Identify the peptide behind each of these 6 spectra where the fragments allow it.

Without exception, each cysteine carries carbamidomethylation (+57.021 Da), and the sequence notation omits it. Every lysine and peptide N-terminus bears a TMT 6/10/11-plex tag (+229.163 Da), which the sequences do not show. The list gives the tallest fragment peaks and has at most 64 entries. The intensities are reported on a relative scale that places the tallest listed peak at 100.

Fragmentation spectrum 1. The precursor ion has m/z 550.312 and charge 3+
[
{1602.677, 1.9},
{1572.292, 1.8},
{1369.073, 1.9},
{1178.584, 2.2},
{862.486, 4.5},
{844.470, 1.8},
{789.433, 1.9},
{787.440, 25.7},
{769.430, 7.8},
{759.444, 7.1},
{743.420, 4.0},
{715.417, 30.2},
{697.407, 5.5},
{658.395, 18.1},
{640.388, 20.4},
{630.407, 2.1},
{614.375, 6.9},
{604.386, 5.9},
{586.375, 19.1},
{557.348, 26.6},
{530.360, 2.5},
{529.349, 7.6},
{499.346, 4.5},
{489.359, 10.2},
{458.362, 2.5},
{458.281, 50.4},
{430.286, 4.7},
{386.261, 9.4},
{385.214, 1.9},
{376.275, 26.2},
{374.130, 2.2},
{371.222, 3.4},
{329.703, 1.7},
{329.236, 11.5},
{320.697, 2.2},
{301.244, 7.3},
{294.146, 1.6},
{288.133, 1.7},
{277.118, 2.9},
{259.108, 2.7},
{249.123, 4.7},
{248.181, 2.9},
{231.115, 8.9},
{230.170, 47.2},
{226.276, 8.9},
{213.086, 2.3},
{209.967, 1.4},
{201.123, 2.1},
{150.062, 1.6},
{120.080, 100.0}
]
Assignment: VEVTEFE(-18.01)DIK (weak); alternatively VEVTEFED(-18.01)IK (weak)
Annotated peaks under the best match: y1 at 376.28, y2 at 489.36, y3 at 604.39, y4 at 715.42, y5 at 862.49, b1 at 329.24, b2 at 458.28, b3 at 557.35, b4 at 658.40, b5 at 787.44, y3-H2O at 586.38, y4-H2O at 697.41, y5-H2O at 844.47, b4-H2O at 640.39, b5-H2O at 769.43, a1 at 301.24, a2 at 430.29, a3 at 529.35, a5 at 759.44, internal VT at 201.12, internal EF-CO at 249.12, internal FE(-18.01) at 259.11, internal EF at 277.12, immonium F at 120.08, whole tag at 230.17

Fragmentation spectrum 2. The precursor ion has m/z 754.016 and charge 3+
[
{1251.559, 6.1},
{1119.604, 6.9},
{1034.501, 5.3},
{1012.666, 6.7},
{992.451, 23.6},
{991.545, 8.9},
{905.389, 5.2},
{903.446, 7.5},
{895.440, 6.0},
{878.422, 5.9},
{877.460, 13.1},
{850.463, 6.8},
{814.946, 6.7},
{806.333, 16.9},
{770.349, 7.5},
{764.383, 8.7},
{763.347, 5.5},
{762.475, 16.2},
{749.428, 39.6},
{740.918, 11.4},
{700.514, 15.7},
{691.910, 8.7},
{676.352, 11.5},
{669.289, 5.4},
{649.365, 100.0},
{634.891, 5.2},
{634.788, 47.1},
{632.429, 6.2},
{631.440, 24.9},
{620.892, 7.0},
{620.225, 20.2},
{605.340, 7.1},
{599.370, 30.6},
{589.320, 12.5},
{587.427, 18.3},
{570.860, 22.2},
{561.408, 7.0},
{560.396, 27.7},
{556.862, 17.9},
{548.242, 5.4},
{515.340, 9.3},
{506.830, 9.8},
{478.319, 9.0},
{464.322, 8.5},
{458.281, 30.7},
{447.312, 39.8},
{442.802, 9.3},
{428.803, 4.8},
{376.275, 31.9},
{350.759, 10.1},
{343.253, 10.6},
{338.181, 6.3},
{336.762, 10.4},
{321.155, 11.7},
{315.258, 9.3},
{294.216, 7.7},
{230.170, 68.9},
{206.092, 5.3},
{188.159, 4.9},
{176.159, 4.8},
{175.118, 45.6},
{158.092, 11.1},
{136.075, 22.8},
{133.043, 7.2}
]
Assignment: IDMSSNN(+0.98)GCMRDPTLYR (very strong)
Elemental formula: C89[13C]4H151N26[15N]O32S3; Bonds covered: 9 of 16
Annotated peaks: y1 at 175.12, y2 at 338.18, y5 at 649.37, b1 at 343.25, b2 at 458.28, b3 at 589.32, b4 at 676.35, b7 at 992.45, b12 2+ at 806.33, b14 2+ at 905.39, y1-NH3 at 158.09, y2-NH3 at 321.16, y8-NH3 at 1034.50, y10-NH3 at 1251.56, a1 at 315.26, immonium C(cam) at 133.04, immonium Y at 136.08, whole tag at 230.17

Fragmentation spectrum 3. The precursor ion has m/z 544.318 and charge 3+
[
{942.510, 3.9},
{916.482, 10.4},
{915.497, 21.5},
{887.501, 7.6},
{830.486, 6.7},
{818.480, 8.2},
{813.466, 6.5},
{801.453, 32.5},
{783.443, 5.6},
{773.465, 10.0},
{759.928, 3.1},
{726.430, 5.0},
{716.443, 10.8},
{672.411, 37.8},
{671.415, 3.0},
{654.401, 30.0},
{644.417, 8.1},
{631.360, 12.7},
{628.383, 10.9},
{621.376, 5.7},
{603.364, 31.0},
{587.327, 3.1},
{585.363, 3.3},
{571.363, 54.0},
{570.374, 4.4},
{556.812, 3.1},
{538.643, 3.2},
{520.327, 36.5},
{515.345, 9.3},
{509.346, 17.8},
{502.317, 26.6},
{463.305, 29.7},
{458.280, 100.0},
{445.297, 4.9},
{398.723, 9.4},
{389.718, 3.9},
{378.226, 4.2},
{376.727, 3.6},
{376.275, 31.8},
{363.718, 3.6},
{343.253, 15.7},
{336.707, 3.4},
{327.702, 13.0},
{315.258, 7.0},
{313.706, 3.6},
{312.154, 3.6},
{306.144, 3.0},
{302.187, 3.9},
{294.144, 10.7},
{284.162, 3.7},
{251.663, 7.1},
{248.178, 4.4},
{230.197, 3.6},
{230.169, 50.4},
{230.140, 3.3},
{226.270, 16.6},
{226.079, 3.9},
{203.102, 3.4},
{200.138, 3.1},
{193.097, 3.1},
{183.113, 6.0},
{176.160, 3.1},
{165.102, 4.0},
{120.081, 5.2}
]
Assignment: no reliable match

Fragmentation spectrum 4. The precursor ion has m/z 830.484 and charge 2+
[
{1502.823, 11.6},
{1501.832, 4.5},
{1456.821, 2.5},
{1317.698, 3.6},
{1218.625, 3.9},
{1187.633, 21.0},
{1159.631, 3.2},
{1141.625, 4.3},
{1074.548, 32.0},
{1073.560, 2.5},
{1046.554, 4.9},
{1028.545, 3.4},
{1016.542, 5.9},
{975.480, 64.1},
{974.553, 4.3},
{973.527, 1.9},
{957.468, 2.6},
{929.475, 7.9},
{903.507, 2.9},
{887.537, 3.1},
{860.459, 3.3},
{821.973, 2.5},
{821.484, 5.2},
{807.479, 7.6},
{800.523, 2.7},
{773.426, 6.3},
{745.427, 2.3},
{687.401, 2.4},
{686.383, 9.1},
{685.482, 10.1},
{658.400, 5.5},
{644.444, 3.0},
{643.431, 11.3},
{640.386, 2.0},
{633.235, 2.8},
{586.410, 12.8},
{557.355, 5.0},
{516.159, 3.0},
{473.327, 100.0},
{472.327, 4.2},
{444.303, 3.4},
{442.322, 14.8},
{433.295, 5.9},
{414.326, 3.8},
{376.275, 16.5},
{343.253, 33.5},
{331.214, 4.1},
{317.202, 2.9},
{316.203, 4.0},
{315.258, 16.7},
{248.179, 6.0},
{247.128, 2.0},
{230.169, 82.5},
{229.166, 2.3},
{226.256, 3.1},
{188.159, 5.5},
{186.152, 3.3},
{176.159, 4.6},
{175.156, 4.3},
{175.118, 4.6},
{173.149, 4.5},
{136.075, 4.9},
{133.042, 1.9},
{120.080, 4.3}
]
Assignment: LVS(+27.99)ESSDVLPK (moderate); alternatively LVSES(+27.99)SDVLPK (very weak)
Annotated peaks under the best match: y1 at 376.28, y2 at 473.33, y3 at 586.41, y4 at 685.48, y6 at 887.54, y7 at 974.55, y9 at 1218.63, y10 at 1317.70, b1 at 343.25, b2 at 442.32, b3 at 557.36, b4 at 686.38, b5 at 773.43, b6 at 860.46, b7 at 975.48, b8 at 1074.55, b9 at 1187.63, b7-H2O at 957.47, a1 at 315.26, a2 at 414.33, a4 at 658.40, a5 at 745.43, a8 at 1046.55, a9 at 1159.63, precursor-H2O 2+ at 821.48, precursor-NH3 2+ at 821.97, whole tag at 230.17

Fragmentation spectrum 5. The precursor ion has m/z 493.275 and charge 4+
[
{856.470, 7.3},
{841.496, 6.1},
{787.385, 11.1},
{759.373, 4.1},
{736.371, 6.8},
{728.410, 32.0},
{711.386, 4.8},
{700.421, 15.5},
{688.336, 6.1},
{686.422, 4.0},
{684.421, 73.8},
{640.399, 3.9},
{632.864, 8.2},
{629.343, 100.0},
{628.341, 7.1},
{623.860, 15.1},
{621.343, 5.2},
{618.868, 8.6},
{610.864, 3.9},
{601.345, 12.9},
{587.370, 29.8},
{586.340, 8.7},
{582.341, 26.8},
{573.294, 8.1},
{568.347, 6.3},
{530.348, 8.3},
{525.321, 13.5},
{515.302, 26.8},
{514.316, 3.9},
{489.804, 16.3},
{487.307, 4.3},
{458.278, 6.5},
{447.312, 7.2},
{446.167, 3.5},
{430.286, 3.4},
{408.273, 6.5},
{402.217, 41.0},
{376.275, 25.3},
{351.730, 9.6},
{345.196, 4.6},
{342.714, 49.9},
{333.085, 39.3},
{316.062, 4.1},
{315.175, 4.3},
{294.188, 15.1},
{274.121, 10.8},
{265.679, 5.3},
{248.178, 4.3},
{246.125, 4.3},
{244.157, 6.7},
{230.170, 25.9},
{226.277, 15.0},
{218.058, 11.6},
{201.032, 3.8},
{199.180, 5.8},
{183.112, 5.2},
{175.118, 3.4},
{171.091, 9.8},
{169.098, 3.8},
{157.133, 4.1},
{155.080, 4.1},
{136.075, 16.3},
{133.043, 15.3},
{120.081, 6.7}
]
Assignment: GDINVLLCGDPGT(-18.01)AK (strong)
Elemental formula: C80[13C]8H146N20[15N]2O26S; Bonds covered: 11 of 14
Annotated peaks: y1 at 376.28, y2 at 447.31, y3 at 530.35, y3 2+ at 265.68, y4 at 587.37, y4 2+ at 294.19, y5 at 684.42, y5 2+ at 342.71, y7 at 856.47, b2 at 402.22, b3 at 515.30, b4 at 629.34, b5 at 728.41, b6 at 841.50, y2-NH3 at 430.29, b5-NH3 at 711.39, a3 at 487.31, a4 at 601.35, a5 at 700.42, internal PG at 155.08, internal CG at 218.06, internal LC-CO at 246.13, internal LC at 274.12, internal CGD at 333.09, internal LCGD at 446.17, immonium C(cam) at 133.04, whole tag at 230.17

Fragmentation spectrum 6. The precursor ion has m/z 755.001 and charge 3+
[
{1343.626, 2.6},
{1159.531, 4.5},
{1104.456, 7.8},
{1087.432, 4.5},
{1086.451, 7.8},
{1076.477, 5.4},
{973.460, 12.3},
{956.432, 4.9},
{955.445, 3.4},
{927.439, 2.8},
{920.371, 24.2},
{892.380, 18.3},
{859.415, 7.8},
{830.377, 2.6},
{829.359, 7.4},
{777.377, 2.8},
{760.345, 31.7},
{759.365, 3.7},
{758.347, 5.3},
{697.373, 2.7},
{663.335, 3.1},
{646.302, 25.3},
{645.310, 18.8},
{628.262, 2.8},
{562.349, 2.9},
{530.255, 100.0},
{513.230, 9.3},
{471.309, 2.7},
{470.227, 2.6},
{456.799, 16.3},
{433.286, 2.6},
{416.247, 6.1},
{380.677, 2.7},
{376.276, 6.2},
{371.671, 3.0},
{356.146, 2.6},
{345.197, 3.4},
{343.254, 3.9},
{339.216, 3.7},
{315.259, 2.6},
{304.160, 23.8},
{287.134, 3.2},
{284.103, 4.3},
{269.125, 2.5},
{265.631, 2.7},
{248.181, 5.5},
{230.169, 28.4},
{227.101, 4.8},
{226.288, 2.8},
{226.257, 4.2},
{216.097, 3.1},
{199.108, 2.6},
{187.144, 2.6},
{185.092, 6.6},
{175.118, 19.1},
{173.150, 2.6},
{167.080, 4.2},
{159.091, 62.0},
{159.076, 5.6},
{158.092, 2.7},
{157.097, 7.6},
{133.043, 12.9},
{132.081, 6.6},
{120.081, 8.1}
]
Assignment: WN(+0.98)DNCPSWNTIDPEER (weak); alternatively WNDN(+0.98)CPSWNTIDPEER (very weak)
Annotated peaks under the best match: y1 at 175.12, y2 at 304.16, y4 at 530.26, y4 2+ at 265.63, y7 at 859.42, y8 at 973.46, y9 at 1159.53, y11 at 1343.63, b1 at 416.25, b3 at 646.30, b4 at 760.35, b5 at 920.37, b7 at 1104.46, y1-NH3 at 158.09, y2-NH3 at 287.13, y4-NH3 at 513.23, y5-NH3 at 628.26, y8-H2O at 955.45, y8-NH3 at 956.43, b7-H2O at 1086.45, b7-NH3 at 1087.43, a5 at 892.38, internal PS-CO at 157.10, internal PS-H2O at 167.08, internal PS at 185.09, internal PE-CO at 199.11, internal NT at 216.10, internal PE at 227.10, internal PEE at 356.15, immonium C(cam) at 133.04, immonium W at 159.09, whole tag at 230.17

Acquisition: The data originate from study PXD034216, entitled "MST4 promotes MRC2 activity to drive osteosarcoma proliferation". Sample species: Homo sapiens. Conditions of this sample: strain: SaOS-2; material: osteosarcoma cells; tmt mix: MST4 overexpression and empty vector control, three replicates each. Digestion: trypsin. Setup: Orbitrap Fusion, HCD.